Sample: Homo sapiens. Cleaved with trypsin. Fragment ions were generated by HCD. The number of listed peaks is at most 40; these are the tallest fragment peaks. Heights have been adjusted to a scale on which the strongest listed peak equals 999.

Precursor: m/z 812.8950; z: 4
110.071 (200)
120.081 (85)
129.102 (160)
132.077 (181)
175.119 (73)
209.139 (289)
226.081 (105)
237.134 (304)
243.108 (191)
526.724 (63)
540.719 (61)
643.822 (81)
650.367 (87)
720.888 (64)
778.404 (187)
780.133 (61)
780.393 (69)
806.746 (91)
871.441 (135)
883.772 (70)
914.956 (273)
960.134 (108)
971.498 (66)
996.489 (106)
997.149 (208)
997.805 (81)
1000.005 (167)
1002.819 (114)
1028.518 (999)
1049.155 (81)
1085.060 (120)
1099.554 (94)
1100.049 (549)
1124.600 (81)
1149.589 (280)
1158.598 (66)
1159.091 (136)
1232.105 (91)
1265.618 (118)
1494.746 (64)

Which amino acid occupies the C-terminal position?
Arginine (R)

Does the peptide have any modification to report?
Yes. Modification(s): oxidation on M8.

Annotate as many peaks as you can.
175.12 → y1+ +R
996.49 → y8+
1124.60 → y9+ +K
720.89 → y12++ +TSK
778.40 → y13++ +D
871.44 → y14++ +W
914.96 → y15++ +S
971.50 → y16++ +L
1000.01 → y17++ +G
1028.52 → y18++ +G
1085.06 → y19++ +I
1158.60 → y20++ +F
1232.11 → y21++ +M[Oxidation]
960.13 → y25+++
1002.82 → y26+++ +Q
243.11 → b2+ +NQ
540.72 → b9++
1149.59 → y20-H2O++
226.08 → b2-NH3+
120.08 → Imm-F
1159.09 → y20++ isotope

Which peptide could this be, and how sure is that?
NQQDDGKM[Oxidation]FIGGLSWDTSKKDLTEYLSR
Match confidence: high, 99%
Close rivals: none

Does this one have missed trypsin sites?
Missed cleavage count: 3; located after K7, K19 and K20.